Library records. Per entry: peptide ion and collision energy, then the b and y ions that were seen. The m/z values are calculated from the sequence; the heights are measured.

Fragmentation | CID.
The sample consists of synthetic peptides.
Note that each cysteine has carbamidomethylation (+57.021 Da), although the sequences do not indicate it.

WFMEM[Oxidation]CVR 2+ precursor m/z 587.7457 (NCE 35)
[175.119,5] [y1]
[274.187,3] [y2]
[334.155,28] [b2]
[421.172,7] [y6 2+]
[434.218,11] [y3]
[465.195,6] [b3]
[494.706,4] [y7 2+]
[581.253,12] [y4]
[710.296,22] [y5]
[741.273,3] [b5]
[841.336,100] [y6]
[901.304,1] [b6]
[988.405,10] [y7]
[1000.373,6] [b7]

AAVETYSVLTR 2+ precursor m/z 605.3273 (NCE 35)
[175.119,3] [y1]
[242.150,16] [b3]
[276.167,48] [y2]
[371.193,25] [b4]
[389.251,58] [y3]
[420.235,3] [y7 2+]
[472.240,33] [b5]
[484.756,8] [y8 2+]
[488.319,39] [y4]
[534.290,100] [y9 2+]
[569.809,13] [y10 2+]
[575.351,84] [y5]
[635.304,35] [b6]
[722.336,17] [b7]
[738.414,90] [y6]
[821.404,19] [b8]
[839.462,93] [y7]
[934.488,31] [b9]
[968.505,77] [y8]
[1035.536,12] [b10]
[1067.573,15] [y9]

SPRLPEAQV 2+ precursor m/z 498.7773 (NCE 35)
[246.145,4] [y2]
[317.182,3] [y3]
[341.193,4] [b3]
[376.208,12] [b7 2+]
[440.238,100] [b8 2+]
[454.277,13] [b4]
[455.261,3] [y8 2+]
[543.277,8] [y5]
[551.330,1] [b5]
[656.361,2] [y6]
[680.373,15] [b6]
[751.410,19] [b7]
[879.468,7] [b8]

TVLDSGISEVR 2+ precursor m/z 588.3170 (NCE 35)
[175.119,1] [y1]
[201.123,22] [b2]
[274.187,7] [y2]
[314.207,8] [b3]
[403.230,9] [y3]
[429.234,8] [b4]
[488.259,33] [y9 2+]
[490.262,38] [y4]
[516.266,7] [b5]
[537.793,1] [y10 2+]
[573.288,6] [b6]
[603.346,8] [y5]
[660.367,21] [y6]
[686.372,14] [b7]
[747.400,25] [y7]
[773.404,4] [b8]
[862.427,39] [y8]
[902.447,4] [b9]
[975.511,100] [y9]
[1001.515,4] [b10]

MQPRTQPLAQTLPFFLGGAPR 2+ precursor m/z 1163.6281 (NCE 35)
[400.230,3] [y4]
[457.252,7] [y5]
[513.260,6] [b4]
[537.808,2] [y10 2+]
[570.336,8] [y6]
[576.303,2] [b10 2+]
[588.332,2] [y11 2+]
[614.308,7] [b5]
[626.827,1] [b11 2+]
[652.362,1] [y12 2+]
[683.369,1] [b12 2+]
[687.880,2] [y13 2+]
[717.404,10] [y7]
[731.895,1] [b13 2+]
[742.366,16] [b6]
[792.948,2] [y15 2+]
[805.430,4] [b14 2+]
[839.419,2] [b7]
[856.978,3] [y16 2+]
[864.473,4] [y8]
[878.964,3] [b15 2+]
[907.502,1] [y17 2+]
[935.506,2] [b16 2+]
[952.503,9] [b8]
[961.525,87] [y9]
[964.017,4] [b17 2+]
[985.552,2] [y18 2+]
[992.527,2] [b18 2+]
[1023.540,16] [b9]
[1034.078,65] [y19 2+]
[1074.609,32] [y10]
[1076.572,3] [b20 2+]
[1098.108,4] [y20 2+]
[1151.599,10] [b10]
[1175.657,19] [y11]
[1252.647,14] [b11]
[1303.716,24] [y12]
[1365.731,63] [b12]
[1374.753,30] [y13]
[1462.783,1] [b13]
[1487.837,8] [y14]
[1584.890,100] [y15]
[1609.852,10] [b14]
[1712.948,18] [y16]
[1756.920,8] [b15]
[1813.996,27] [y17]
[1870.004,10] [b16]
[1927.026,7] [b17]
[1984.047,5] [b18]

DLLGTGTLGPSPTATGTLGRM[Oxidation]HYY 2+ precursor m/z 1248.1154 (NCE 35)
[482.203,10] [y3]
[500.271,2] [b5]
[557.293,1] [b6]
[629.239,5] [y4]
[658.341,3] [b7]
[742.354,3] [y13 2+]
[771.425,9] [b8]
[785.340,6] [y5]
[828.446,8] [b9]
[834.396,8] [y15 2+]
[842.361,30] [y6]
[862.907,19] [y16 2+]
[919.449,16] [y17 2+]
[925.499,1] [b10]
[934.000,5] [b20 2+]
[955.445,16] [y7]
[969.973,14] [y18 2+]
[998.483,22] [y19 2+]
[1012.531,7] [b11]
[1049.007,15] [y20 2+]
[1056.493,7] [y8]
[1076.047,49] [b22 2+]
[1077.518,63] [y21 2+]
[1113.515,29] [y9]
[1134.060,27] [y22 2+]
[1157.578,100] [b23 2+]
[1190.602,92] [y23 2+]
[1210.631,7] [b13]
[1214.562,24] [y10]
[1281.668,5] [b14]
[1285.599,20] [y11]
[1382.716,3] [b15]
[1386.647,3] [y12]
[1439.738,2] [b16]
[1483.700,44] [y13]
[1540.785,2] [b17]
[1570.732,6] [y14]
[1653.869,5] [b18]
[1667.785,56] [y15]
[1710.891,1] [b19]
[1724.806,97] [y16]
[1837.890,13] [y17]
[1866.992,12] [b20]
[1938.938,2] [y18]
[1995.959,5] [y19]

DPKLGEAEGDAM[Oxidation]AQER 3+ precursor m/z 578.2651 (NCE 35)
[175.119,6] [y1]
[216.614,1] [y3 2+]
[252.132,2] [y4 2+]
[304.162,33] [y2]
[325.650,16] [y5 2+]
[341.182,6] [b3]
[356.187,5] [b7 2+]
[361.169,30] [y6 2+]
[418.682,9] [y7 2+]
[420.709,43] [b8 2+]
[432.220,40] [y3]
[447.193,46] [y8 2+]
[449.219,19] [b9 2+]
[454.266,9] [b4]
[503.257,100] [y4]
[506.733,51] [b10 2+]
[511.287,16] [b5]
[542.251,77] [b11 2+]
[547.233,8] [y10 2+]
[611.754,3] [y11 2+]
[615.769,93] [b12 2+]
[640.330,24] [b6]
[650.293,79] [y5]
[651.288,74] [b13 2+]
[696.807,9] [y13 2+]
[711.367,32] [b7]
[715.317,51] [b14 2+]
[721.330,36] [y6]
[760.854,4] [y14 2+]
[779.838,43] [b15 2+]
[836.357,18] [y7]
[840.410,36] [b8]
[893.378,29] [y8]
[897.431,10] [b9]
[1012.458,13] [b10]
[1022.421,1] [y9]
[1083.495,7] [b11]

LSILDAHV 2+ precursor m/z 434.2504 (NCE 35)
[201.123,31] [b2]
[221.108,2] [y4 2+]
[255.145,6] [y2]
[314.207,13] [b3]
[326.182,17] [y3]
[334.192,33] [y6 2+]
[375.711,28] [b7 2+]
[377.708,8] [y7 2+]
[427.292,7] [b4]
[441.209,17] [y4]
[542.318,9] [b5]
[554.293,76] [y5]
[667.377,100] [y6]
[750.414,13] [b7]
[754.409,24] [y7]

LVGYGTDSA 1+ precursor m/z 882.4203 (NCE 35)
[393.162,3] [y4]
[433.245,2] [b4]
[450.183,7] [y5]
[490.266,3] [b5]
[591.314,9] [b6]
[613.246,22] [y6]
[670.268,100] [y7]
[706.341,31] [b7]
[769.336,6] [y8]
[793.373,26] [b8]

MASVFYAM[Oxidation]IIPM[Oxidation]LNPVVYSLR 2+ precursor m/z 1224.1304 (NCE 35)
[538.298,5] [y4]
[637.367,2] [y5]
[833.488,10] [y7]
[917.390,2] [b8]
[947.531,8] [y8]
[1030.474,8] [b9]
[1060.615,2] [y9]
[1079.576,3] [y18 2+]
[1123.092,1] [y19 2+]
[1143.558,21] [b10]
[1207.650,2] [y10]
[1240.610,7] [b11]
[1304.703,100] [y11]
[1417.787,18] [y12]
[1500.730,3] [b13]
[1530.871,4] [y13]
[1614.773,4] [b14]
[1677.907,4] [y14]
[1748.944,2] [y15]
[1909.962,4] [b17]
[1912.007,2] [y16]

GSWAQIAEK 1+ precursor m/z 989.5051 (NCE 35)
[331.140,2] [b3]
[347.193,19] [y3]
[402.177,32] [b4]
[460.277,40] [y4]
[530.236,33] [b5]
[588.335,23] [y5]
[643.320,49] [b6]
[659.372,38] [y6]
[714.357,50] [b7]
[843.400,100] [b8]
[845.452,26] [y7]
[932.484,7] [y8]

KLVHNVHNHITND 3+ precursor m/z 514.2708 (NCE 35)
[248.088,16] [y2]
[296.682,5] [b5 2+]
[346.216,9] [b6 2+]
[349.135,19] [y3]
[414.746,7] [b7 2+]
[425.694,21] [y7 2+]
[462.219,7] [y4]
[471.767,7] [b8 2+]
[475.228,9] [y8 2+]
[478.314,16] [b4]
[532.249,21] [y9 2+]
[540.297,33] [b9 2+]
[592.357,12] [b5]
[596.839,100] [b10 2+]
[599.278,5] [y5]
[600.779,9] [y10 2+]
[647.362,37] [b11 2+]
[650.313,35] [y11 2+]
[691.425,7] [b6]
[704.384,44] [b12 2+]
[706.855,81] [y12 2+]
[713.321,9] [y6]
[850.380,7] [y7]